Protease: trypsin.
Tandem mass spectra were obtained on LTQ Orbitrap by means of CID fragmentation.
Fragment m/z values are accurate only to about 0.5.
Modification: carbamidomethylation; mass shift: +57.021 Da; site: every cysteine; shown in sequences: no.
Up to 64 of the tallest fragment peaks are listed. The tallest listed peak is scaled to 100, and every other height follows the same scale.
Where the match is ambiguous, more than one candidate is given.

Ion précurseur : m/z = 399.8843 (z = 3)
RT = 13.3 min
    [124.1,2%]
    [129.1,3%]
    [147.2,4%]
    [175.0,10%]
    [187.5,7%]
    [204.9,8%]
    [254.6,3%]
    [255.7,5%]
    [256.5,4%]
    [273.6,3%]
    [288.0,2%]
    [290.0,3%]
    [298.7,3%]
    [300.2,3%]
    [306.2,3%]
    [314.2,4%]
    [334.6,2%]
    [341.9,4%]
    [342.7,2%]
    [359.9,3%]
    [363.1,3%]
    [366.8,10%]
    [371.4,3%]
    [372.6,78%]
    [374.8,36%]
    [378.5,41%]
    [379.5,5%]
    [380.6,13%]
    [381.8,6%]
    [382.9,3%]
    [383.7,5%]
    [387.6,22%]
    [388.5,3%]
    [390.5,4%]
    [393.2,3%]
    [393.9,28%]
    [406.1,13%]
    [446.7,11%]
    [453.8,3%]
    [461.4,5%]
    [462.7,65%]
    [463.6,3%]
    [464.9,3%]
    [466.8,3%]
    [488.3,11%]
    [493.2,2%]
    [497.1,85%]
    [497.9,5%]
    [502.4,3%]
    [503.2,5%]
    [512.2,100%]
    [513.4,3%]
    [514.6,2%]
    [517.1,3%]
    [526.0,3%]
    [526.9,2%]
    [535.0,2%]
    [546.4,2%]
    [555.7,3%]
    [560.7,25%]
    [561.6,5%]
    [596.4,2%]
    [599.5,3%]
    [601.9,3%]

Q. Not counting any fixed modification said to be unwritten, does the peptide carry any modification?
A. Negative.

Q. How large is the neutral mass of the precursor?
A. 1196.631 Da, calculated as (m/z − 1.00728) × 3.

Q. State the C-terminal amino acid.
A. Arginine [R].

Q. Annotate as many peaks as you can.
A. y1 or b2 (175.0), prec-H2O+++ (393.9), y7++ (406.1), y8++ (462.7), y4 (497.1), y9++ or b10++ (512.2)

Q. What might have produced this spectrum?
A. SSVINTVHNAR (0.99)

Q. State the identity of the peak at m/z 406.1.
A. m/z 406.1 corresponds to y7++, i.e. the last 7 residues (NTVHNAR), charge 2+.